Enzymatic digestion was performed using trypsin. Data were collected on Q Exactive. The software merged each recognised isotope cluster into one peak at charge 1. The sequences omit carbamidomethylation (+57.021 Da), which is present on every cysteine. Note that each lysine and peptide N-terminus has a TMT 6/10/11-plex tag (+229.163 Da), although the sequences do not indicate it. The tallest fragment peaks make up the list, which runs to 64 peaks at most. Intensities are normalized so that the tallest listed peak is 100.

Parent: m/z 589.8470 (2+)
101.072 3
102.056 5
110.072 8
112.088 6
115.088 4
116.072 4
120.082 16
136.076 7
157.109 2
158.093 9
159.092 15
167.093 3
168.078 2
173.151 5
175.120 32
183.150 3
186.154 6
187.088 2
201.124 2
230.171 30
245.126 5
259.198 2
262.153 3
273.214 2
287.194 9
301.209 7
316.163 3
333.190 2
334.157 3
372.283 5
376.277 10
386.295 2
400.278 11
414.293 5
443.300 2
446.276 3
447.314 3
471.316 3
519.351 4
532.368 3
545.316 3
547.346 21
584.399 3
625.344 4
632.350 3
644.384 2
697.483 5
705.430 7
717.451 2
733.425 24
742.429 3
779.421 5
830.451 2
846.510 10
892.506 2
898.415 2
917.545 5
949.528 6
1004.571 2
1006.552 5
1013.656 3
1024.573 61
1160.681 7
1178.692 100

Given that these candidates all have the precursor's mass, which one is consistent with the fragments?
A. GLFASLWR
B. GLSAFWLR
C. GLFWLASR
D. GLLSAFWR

C (GLFWLASR). The matched b and y ions number 8 for A, 6 for B, 14 for C and 6 for D.

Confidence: near certain, 99%
Peaks accounted for:
Imm-R-NH3 112.088
Imm-F 120.082
y1-H2O 157.109
y1-NH3 158.093
Imm-W 159.092
y1 175.120
cleaved tag 230.171
y2-NH3 245.126
a1 259.198
y2 262.153
b1 287.194
y3-NH3 316.163
y3 333.190
a2 372.283
b2 400.278
y4 446.276
a3 519.351
b3 547.346
y5 632.350
a4 705.430
b4 733.425
y6 779.421
b5 846.510
y7 892.506
b6 917.545
b7 1004.571
p 1178.692